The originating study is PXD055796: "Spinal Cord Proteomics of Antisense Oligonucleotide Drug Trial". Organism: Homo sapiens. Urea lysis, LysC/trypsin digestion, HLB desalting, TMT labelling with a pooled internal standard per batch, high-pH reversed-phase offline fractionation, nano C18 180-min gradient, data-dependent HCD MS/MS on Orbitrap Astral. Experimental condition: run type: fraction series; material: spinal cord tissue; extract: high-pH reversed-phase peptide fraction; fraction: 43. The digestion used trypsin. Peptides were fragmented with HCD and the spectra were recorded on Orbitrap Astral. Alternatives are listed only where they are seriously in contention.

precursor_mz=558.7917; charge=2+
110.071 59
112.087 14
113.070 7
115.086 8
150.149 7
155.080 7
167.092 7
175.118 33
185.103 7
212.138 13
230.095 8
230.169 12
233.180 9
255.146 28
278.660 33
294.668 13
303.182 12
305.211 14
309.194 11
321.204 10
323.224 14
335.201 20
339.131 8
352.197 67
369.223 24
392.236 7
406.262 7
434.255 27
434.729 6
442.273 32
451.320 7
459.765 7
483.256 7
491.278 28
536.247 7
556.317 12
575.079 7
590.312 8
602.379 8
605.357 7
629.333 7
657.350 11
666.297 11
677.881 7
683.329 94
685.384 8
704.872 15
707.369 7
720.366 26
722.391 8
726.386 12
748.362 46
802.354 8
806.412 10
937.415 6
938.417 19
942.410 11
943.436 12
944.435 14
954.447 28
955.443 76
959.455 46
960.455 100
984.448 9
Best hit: [+304.2071]-EGPC[+57.0215]PPR
Confidence: possible, 60%
Could also be: something unlisted (possible, 40%)
Labelled peaks: 175.118 (y1); 369.223 (y3); 683.329 (y6); 434.255 (b1); 491.278 (b2); 748.362 (b4); 255.146 (y2-NH3); 352.197 (y3-NH3); 666.297 (y6-NH3); 406.262 (a1); 720.366 (a4); 112.087 (R-NH3 immonium); 305.211 (cleaved tag)